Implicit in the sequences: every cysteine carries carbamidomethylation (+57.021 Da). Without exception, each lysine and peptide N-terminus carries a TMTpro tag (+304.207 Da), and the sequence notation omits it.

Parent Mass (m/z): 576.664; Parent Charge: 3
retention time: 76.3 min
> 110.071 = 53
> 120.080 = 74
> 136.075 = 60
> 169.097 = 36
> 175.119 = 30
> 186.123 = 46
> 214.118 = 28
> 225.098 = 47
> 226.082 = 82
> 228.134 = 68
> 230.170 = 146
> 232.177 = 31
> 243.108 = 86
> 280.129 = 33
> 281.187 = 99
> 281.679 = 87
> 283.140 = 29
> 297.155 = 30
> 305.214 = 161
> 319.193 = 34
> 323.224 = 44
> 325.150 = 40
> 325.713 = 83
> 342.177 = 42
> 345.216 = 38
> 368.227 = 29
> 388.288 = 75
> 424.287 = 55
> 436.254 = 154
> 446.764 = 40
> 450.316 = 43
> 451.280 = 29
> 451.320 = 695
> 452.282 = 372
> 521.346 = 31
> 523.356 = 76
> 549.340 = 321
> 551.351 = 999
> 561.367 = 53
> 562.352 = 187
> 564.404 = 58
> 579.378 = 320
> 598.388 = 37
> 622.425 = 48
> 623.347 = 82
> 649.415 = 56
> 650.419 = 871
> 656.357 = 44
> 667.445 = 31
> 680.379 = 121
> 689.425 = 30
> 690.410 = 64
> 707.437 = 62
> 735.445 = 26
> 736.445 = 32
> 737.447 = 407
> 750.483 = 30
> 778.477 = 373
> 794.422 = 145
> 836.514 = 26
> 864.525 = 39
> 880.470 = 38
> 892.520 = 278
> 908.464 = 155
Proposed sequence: MIMNNIQQK, firm
Modifications: only the fixed ones; Molecular formula: C62[13C]14H132N16[15N]4O20S2; Bonds covered: 8 of 8; Protein match: SEC24 homolog D, COPII coat complex component (Sec24d, Q6NXL1); Residues: 972-980; Taxon: Mus musculus
Fragment matches:
> 110.071 = 53 unknown
> 120.080 = 74 unknown
> 136.075 = 60 unknown
> 169.097 = 36 unknown
> 175.119 = 30 unknown
> 186.123 = 46 unknown
> 214.118 = 28 unknown
> 225.098 = 47 unknown
> 226.082 = 82 unknown
> 228.134 = 68 unknown
> 230.170 = 146 unknown
> 232.177 = 31 unknown
> 243.108 = 86 unknown
> 280.129 = 33 unknown
> 281.187 = 99 unknown
> 281.679 = 87 y2-NH3^2
> 283.140 = 29 unknown
> 297.155 = 30 unknown
> 305.214 = 161 cleaved tag
> 319.193 = 34 unknown
> 323.224 = 44 unknown
> 325.150 = 40 unknown
> 325.713 = 83 unknown
> 342.177 = 42 int(NNI)
> 345.216 = 38 unknown
> 368.227 = 29 unknown
> 388.288 = 75 unknown
> 424.287 = 55 unknown
> 436.254 = 154 b1
> 446.764 = 40 unknown
> 450.316 = 43 unknown
> 451.280 = 29 unknown
> 451.320 = 695 y1
> 452.282 = 372 unknown
> 521.346 = 31 a2
> 523.356 = 76 unknown
> 549.340 = 321 b2
> 551.351 = 999 unknown
> 561.367 = 53 y2-H2O
> 562.352 = 187 y2-NH3
> 564.404 = 58 unknown
> 579.378 = 320 y2
> 598.388 = 37 unknown
> 622.425 = 48 unknown
> 623.347 = 82 unknown
> 649.415 = 56 unknown
> 650.419 = 871 unknown
> 656.357 = 44 unknown
> 667.445 = 31 unknown
> 680.379 = 121 b3
> 689.425 = 30 y3-H2O
> 690.410 = 64 y3-NH3
> 707.437 = 62 y3
> 735.445 = 26 unknown
> 736.445 = 32 unknown
> 737.447 = 407 unknown
> 750.483 = 30 unknown
> 778.477 = 373 unknown
> 794.422 = 145 b4
> 836.514 = 26 unknown
> 864.525 = 39 unknown
> 880.470 = 38 a5
> 892.520 = 278 unknown
> 908.464 = 155 b5
Probably mixed in: FVVQNVSAQK [z=3] - b2 551.351, b3 650.419, y4 737.447, b4 778.477, y5 836.514, b5 892.520

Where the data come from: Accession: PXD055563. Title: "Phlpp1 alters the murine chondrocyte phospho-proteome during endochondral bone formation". Biological source: Mus musculus. Recorded for this sample: material: chondrocytes; extract: total protein (unenriched); fraction: 06. Protein digestion was performed with trypsin. Spectrometer: Orbitrap Fusion Lumos.